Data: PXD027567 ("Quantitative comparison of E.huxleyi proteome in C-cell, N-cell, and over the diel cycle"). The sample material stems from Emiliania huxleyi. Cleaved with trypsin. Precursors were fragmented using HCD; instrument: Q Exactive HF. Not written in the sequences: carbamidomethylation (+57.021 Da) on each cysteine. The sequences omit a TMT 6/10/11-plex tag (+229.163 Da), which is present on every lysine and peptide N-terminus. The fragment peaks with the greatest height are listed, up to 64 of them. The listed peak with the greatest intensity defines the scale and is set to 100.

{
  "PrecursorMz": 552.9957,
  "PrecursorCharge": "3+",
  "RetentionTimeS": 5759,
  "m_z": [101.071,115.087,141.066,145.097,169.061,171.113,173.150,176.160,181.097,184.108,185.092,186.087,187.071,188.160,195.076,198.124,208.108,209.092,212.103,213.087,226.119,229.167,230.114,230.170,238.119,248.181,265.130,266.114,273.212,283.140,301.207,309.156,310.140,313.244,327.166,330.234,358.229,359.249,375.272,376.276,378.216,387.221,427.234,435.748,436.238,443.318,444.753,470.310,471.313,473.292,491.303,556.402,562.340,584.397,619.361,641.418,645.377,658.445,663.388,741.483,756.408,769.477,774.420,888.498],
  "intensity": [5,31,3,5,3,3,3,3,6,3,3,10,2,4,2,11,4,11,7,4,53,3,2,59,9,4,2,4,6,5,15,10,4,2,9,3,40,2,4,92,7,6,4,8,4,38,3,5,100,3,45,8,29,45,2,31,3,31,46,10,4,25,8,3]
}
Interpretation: AGLLGQPQTADK (almost certain, 99%)
Modifications: only the fixed ones
Molecular formula: C67[13C]8H127N17[15N]2O22
Precursor error: +2.4 ppm
Matched intensity: 82%
Backbone bonds with an ion: 10 of 11
From protein: Light harvesting protein (EHUX00137_LOCUS42428, A0A7S3TSB4)
Taxon: Emiliania huxleyi
Neutral mass: 1655.965 Da
Fragment matches: 376.276 = y1, 491.303 = y2, 562.340 = y3, 663.388 = y4, 888.498 = y6, 444.753 = y6++, 301.207 = b1, 358.229 = b2, 471.313 = b3, 584.397 = b4, 641.418 = b5, 769.477 = b6, 359.249 = y1-NH3, 473.292 = y2-H2O, 645.377 = y4-H2O, 774.420 = y5-NH3, 387.221 = y5-H2O++, 435.748 = y6-H2O++, 436.238 = y6-NH3++, 273.212 = a1, 330.234 = a2, 443.318 = a3, 556.402 = a4, 741.483 = a6, 171.113 = internal GL, 186.087 = internal GQ, 187.071 = internal AD, 198.124 = internal QP-CO, 212.103 = internal QT-H2O, 226.119 = internal QP, 230.114 = internal QT, 283.140 = internal GQP, 309.156 = internal PQT-H2O, 327.166 = internal PQT, 101.071 = immonium Q, 230.170 = whole tag